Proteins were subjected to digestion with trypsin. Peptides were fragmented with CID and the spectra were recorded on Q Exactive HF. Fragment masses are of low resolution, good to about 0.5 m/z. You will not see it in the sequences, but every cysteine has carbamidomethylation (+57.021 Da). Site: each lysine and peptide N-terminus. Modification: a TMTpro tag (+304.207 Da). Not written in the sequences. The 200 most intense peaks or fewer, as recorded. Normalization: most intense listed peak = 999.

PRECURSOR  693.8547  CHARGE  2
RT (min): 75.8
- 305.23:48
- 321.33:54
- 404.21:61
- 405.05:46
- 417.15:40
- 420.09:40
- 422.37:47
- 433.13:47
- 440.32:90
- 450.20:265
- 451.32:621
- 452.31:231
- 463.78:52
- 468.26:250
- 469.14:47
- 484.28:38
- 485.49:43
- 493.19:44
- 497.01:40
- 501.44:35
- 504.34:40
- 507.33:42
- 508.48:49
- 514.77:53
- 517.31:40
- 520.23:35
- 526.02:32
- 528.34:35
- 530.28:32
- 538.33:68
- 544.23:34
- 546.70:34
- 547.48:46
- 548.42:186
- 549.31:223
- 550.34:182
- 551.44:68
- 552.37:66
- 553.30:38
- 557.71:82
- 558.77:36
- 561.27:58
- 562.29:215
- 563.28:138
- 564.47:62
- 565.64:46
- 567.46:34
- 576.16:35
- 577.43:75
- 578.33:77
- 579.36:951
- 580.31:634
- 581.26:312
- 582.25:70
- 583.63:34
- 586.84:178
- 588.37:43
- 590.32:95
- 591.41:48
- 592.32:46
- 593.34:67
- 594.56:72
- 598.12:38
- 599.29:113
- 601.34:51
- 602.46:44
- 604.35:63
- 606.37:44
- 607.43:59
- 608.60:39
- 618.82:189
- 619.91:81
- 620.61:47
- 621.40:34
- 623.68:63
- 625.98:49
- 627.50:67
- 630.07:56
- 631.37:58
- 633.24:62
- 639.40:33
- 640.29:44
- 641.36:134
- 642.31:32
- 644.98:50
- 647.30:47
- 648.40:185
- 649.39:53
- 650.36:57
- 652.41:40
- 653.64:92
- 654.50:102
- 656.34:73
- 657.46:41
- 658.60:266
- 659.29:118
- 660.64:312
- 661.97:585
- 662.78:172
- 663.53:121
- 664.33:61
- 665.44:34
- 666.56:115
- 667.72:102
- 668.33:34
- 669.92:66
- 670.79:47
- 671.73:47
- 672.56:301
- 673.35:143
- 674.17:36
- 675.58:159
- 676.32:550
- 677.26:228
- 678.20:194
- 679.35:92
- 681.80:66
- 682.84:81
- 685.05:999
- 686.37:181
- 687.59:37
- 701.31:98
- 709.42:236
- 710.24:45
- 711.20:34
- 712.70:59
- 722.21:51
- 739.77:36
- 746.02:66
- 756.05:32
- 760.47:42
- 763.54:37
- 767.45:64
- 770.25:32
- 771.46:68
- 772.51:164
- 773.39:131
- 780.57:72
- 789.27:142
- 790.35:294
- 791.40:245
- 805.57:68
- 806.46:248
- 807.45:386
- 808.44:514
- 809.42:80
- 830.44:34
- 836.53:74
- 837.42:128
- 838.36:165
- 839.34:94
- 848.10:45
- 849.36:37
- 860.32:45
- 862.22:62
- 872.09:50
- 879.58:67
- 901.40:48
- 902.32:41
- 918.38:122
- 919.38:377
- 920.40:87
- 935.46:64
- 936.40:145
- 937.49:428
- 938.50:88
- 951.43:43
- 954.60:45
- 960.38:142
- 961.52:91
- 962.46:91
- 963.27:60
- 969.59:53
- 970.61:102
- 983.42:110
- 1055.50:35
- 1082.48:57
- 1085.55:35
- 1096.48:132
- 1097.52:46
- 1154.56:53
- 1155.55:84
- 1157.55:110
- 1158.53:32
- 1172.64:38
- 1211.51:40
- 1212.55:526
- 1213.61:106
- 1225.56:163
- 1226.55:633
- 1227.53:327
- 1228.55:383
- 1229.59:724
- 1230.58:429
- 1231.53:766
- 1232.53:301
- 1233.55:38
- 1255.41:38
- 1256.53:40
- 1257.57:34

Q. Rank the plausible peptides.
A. YLQVECDR - 99%

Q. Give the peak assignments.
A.
685.05 prec-H2O++
579.36 y4
1212.55 b7
808.44 b4
937.49 b5
919.38 y7
790.35 b4-H2O
450.20 y3
468.26 b1
709.42 b3
789.27 y6-NH3
1213.61 b7 M+1
440.32 a1
938.50 b5 M+1
920.40 y7 M+1
809.42 b4 M+1
901.40 y7-H2O
433.13 y3-NH3
469.14 b1 M+1
710.24 b3 M+1

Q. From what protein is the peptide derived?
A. Conserved oligomeric Golgi complex subunit 4 (COG4, Q9H9E3), residues 305 to 312.

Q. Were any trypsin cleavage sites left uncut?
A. Missed sites: 0.

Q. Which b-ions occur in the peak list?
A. b1, b3, b4, b5 and b7.